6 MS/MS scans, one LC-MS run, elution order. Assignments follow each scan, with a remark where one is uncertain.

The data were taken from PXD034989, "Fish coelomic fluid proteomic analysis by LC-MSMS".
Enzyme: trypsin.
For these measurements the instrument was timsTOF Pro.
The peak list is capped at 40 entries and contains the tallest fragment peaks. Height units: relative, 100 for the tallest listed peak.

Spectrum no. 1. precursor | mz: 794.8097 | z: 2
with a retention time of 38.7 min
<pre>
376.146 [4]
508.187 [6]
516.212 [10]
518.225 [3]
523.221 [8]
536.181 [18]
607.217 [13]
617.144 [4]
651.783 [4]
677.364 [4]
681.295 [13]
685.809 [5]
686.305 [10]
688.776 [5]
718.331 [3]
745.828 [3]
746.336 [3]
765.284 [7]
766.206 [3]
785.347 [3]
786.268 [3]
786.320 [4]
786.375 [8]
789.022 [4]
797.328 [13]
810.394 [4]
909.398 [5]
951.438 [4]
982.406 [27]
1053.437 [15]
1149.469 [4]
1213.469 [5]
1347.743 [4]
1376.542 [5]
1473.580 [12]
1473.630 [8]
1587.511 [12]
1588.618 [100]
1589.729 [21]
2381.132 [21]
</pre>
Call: DPYC[Carbamidomethyl]AWDGTSC[Carbamidomethyl]TR (confidence 0.99)
PTMs: carbamidomethylation on C4 and carbamidomethylation on C11; Theoretical neutral mass: 1587.6082 Da; Matched intensity: 57%; Residues whose order the peaks leave open: W6-D7, G8-T9, S10-R13
Peak labels: b3 376.15 | a4 508.19 | y9-H2O++ 518.23 | y4 523.22 | b4 536.18 | b5 607.22 | y6 681.30 | y11++ 688.78 | y8 982.41 | y9 1053.44 | y10 1213.47 | y11 1376.54 | y12 1473.58 | precursor 1588.62

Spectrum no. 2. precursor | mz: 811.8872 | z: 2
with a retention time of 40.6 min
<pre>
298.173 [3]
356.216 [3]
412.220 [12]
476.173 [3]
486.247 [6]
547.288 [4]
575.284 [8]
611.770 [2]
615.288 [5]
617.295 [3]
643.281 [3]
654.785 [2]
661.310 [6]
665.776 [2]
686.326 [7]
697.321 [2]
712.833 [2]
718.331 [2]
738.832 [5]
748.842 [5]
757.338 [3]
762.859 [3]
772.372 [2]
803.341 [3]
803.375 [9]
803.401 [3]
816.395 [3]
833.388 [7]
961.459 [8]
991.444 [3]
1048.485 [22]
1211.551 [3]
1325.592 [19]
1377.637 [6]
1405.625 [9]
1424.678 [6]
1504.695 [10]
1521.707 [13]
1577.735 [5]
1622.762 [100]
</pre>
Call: TPVNYSQFAEMHAK (confidence 0.99)
PTMs: none; Theoretical neutral mass: 1621.7559 Da; Matched intensity: 83%; Residues whose order the peaks leave open: M11-H12
Peak labels: b3 298.17 | b4 412.22 | y4 486.25 | a5 547.29 | b5 575.28 | y5 615.29 | y11-NH3++ 654.79 | y6 686.33 | y12++ 712.83 | b13++ 738.83 | b7-H2O 772.37 | precursor-NH3++ 803.38 | y7 833.39 | y8 961.46 | b9-NH3 991.44 | y9 1048.49 | y10 1211.55 | y11 1325.59 | b12 1405.63 | y12 1424.68 | y13-NH3 1504.70 | y13 1521.71 | precursor 1622.76

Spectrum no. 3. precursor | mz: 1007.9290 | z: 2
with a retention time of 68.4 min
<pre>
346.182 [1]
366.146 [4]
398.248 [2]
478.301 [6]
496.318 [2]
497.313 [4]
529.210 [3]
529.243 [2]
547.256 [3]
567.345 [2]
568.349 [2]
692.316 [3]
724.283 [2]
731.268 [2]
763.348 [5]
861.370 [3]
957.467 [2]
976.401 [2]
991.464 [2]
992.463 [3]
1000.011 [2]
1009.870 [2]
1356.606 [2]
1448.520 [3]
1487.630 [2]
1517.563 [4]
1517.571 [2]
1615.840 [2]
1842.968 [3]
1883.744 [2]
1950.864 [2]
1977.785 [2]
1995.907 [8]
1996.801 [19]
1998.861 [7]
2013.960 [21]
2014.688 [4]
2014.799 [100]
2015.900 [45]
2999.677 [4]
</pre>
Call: M[Oxidation]FAYMNSYDLAC[Carbamidomethyl]SVGGGR (confidence 0.90)
PTMs: oxidation on M1 and carbamidomethylation on C12; Theoretical neutral mass: 2013.8383 Da; Matched intensity: 6%; Residues whose order the peaks leave open: M1-A3, M5-Y8, D9-L10, C12-V14, G15-R18
Peak labels: y4 346.18 | b3 366.15 | b4 529.21 | y7 692.32 | y8 763.35 | y10 991.46

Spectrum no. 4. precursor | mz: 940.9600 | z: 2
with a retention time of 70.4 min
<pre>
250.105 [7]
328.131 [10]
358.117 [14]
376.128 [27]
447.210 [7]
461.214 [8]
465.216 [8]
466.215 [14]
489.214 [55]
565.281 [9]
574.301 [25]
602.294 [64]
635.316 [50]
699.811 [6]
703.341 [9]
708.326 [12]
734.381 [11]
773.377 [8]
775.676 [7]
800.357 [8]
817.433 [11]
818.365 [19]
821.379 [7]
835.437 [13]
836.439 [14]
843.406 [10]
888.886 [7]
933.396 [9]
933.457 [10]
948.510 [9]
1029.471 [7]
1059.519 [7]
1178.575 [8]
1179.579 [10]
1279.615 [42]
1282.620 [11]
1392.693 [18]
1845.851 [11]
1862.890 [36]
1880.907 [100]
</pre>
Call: C[Carbamidomethyl]SQLLTDDITVAVSC[Carbamidomethyl]AK (confidence 0.99)
PTMs: carbamidomethylation on C1 and carbamidomethylation on C15; Theoretical neutral mass: 1879.9019 Da; Matched intensity: 76%; Residues whose order the peaks leave open: C1-S2, A12-V13, S14-K17
Peak labels: b3-H2O 358.12 | b3 376.13 | y4-H2O 447.21 | a4 461.21 | y4 465.22 | b4 489.21 | a5 574.30 | b5 602.29 | y6 635.32 | b6 703.34 | y7 734.38 | b7-H2O 800.36 | y15++ 817.43 | b7 818.37 | y8 835.44 | y8 iso1 836.44 | b8 933.40 | y9 948.51 | b9-NH3 1029.47 | y11 1178.58 | y11 iso1 1179.58 | y12 1279.62 | y13 1392.69 | precursor 1880.91

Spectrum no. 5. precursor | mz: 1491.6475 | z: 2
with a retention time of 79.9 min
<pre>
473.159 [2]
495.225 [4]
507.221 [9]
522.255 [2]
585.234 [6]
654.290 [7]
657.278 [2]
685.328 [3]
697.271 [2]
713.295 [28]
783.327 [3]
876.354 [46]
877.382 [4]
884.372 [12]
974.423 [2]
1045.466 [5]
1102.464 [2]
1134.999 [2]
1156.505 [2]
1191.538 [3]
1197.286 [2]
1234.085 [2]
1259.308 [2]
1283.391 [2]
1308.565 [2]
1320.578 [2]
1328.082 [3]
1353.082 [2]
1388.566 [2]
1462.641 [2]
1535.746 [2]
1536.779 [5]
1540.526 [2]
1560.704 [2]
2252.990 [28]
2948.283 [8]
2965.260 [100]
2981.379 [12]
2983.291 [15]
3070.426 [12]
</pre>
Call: QAEC[Carbamidomethyl]LQYPQPAQYSYDGVTEFC[Carbamidomethyl]AEK (confidence 0.90)
PTMs: carbamidomethylation on C4 and carbamidomethylation on C22; Theoretical neutral mass: 2981.2848 Da; Matched intensity: 43%; Residues whose order the peaks leave open: Q1-Q6, P8-V18, C22-K25
Peak labels: y4 507.22 | b5-NH3 585.23 | y5 654.29 | internal PQPAQY 685.33 | b6-NH3 713.30 | y6 783.33 | b7-NH3 876.35 | y7 884.37 | y18++ 1045.47 | y12-NH3 1388.57 | b13-NH3 1560.70 | y19 2252.99

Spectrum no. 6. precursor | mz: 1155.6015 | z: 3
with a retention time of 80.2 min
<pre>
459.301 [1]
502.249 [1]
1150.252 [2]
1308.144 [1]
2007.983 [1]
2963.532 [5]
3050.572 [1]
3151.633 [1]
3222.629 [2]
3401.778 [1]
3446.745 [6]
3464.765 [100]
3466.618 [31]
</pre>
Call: IEATSPM[Oxidation]GLNVNLEHTGQVGFNSEAPILAPTLK (confidence 0.60)
Peak labels: b5 502.25 | b19 2007.98 | y28 2963.53 | y29 3050.57 | y30 3151.63 | y31 3222.63 | precursor 3464.77